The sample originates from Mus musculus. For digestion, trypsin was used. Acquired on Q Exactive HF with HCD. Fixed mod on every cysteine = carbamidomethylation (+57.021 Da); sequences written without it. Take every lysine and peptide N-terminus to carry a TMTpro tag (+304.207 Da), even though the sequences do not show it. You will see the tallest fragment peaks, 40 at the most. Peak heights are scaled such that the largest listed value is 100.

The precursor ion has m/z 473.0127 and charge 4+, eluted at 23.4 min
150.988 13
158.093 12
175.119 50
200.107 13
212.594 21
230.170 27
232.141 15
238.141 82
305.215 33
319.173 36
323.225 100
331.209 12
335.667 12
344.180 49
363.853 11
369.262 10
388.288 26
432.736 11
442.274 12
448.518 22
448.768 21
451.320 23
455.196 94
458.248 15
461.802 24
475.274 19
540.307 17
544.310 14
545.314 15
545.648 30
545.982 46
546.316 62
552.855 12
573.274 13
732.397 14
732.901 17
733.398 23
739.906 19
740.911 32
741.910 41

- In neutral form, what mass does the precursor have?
  In daltons, 1888.022, from (m/z − 1.00728) × 4.

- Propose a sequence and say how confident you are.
  KANLS(ph)PDRGSR 99%

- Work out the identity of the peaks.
  158.09,y1-NH3
175.12,y1
238.14,y4++
305.22,cleaved tag
319.17,y3
335.67,y6-NH3++
344.18,y6++
369.26,b1++
448.52,precursor-H3PO4++++
448.77,precursor-H3PO4++++ isotope
458.25,y4-NH3
461.80,b3++
475.27,y4
552.86,b5-H3PO4++
573.27,y5-NH3

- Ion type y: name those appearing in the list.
  y1, y3, y4 and y6.